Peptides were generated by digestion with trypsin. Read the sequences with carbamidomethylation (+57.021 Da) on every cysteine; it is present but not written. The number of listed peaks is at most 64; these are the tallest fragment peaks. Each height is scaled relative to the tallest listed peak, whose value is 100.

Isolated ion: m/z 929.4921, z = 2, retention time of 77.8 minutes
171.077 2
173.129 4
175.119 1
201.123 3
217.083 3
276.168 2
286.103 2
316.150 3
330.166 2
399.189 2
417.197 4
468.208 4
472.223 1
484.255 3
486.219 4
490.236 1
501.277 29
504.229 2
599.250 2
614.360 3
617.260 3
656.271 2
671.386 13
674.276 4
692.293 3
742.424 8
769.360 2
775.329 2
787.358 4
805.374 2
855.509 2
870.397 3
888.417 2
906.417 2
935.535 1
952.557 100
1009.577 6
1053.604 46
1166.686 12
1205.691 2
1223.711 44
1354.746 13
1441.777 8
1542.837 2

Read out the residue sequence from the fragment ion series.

The precursor m/z of 929.4921 at charge 2+ translates to a neutral mass of 1856.970 Da.

y ions in order from the C-terminus, measured from water plus a proton (19.018):
y1 175.119: +156.101 = R
y2 276.168: +101.049 = T
y 501.277: +225.109 = a gap, perhaps P + Q
y 614.360: +113.083 = L/I
y 671.386: +57.026 = G
y 742.424: +71.038 = A
y 855.509: +113.085 = L/I
y 952.557: +97.048 = P
y 1053.604: +101.047 = T
y 1166.686: +113.082 = L/I
y 1223.711: +57.025 = G
y 1354.746: +131.035 = M
y 1441.777: +87.031 = S
y 1542.837: +101.060 = T
What is left from the last y ion to MH+: 315.14 = a gap, perhaps E + W

In the b series, reading runs from the N-terminus and begins at a proton (1.007):
b2 201.123: +200.116 = a gap, perhaps L/I + S, or T + V
b3 316.150: +115.027 = D
b4 417.197: +101.047 = T
b5 504.229: +87.032 = S
b7 692.293: +188.064 = a gap, perhaps G + M, or S + T
b8 805.374: +113.081 = L/I
b9 906.417: +101.043 = T

Result: [200.116 Da]DTSMGLTPLAGL[225.109 Da]TR, incomplete where a mass is shown. Leu and Ile weigh the same, so both are written L.

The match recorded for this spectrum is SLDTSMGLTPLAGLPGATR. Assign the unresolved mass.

200.116 Da is SL, whose residues add up to 200.116.
225.109 Da is PGA, whose residues add up to 225.111.
Calculated mass 1856.967 Da; observed 1856.970 Da.

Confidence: almost certain, 99%
Fragment assignments: 175.119 [y1 +R]; 276.168 [y2 +T]; 501.277 [y5 +PGA]; 614.360 [y6 +L]; 671.386 [y7 +G]; 742.424 [y8 +A]; 855.509 [y9 +L]; 952.557 [y10 +P]; 1053.604 [y11 +T]; 1166.686 [y12 +L]; 1223.711 [y13 +G]; 1354.746 [y14 +M]; 1441.777 [y15 +S]; 1542.837 [y16 +T]; 201.123 [b2 +SL]; 316.150 [b3 +D]; 417.197 [b4 +T]; 504.229 [b5 +S]; 692.293 [b7 +MG]; 805.374 [b8 +L]; 906.417 [b9 +T]; 484.255 [y5-NH3]; 935.535 [y10-NH3]; 1205.691 [y13-H2O]; 399.189 [b4-H2O]; 486.219 [b5-H2O]; 617.260 [b6-H2O]; 674.276 [b7-H2O]; 787.358 [b8-H2O]; 888.417 [b9-H2O]; 173.129 [a2]; 217.083 [internal DT]; 330.166 [internal LDT]